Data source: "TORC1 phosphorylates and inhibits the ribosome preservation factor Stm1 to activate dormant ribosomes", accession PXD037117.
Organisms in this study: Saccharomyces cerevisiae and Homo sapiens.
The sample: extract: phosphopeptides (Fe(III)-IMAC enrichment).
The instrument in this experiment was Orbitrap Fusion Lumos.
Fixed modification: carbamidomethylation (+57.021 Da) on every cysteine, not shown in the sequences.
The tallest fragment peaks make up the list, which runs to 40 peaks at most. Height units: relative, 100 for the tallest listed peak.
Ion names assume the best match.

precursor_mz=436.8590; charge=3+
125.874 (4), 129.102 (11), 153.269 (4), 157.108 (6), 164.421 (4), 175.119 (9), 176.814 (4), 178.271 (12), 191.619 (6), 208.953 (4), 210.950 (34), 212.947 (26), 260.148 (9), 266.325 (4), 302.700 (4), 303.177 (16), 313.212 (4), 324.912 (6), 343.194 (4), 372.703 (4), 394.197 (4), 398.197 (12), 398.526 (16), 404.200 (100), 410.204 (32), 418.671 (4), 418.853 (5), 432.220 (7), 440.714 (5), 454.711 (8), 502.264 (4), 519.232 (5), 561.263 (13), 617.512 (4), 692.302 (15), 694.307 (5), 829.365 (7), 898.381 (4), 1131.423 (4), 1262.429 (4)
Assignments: y1+ 175.119; y2+ 303.177; y3+ 432.220; y4+ 561.263; y5+ 692.302; y6+ 829.365; b2+ 313.212; b2++ 157.108; y7-H3PO4+ 898.381; b3-H3PO4++ 191.619; b4-H3PO4++ 260.148; b7-H3PO4++ 454.711; precursor-H3PO4+++ 404.200
Likeliest peptide: RRS(ph)HMEEQR
Conf.: confident, 99%
Other possibilities: -
PTMs: phosphorylation on S3
Monoisotopic mass: 1307.5554 Da
Explained intensity: 47%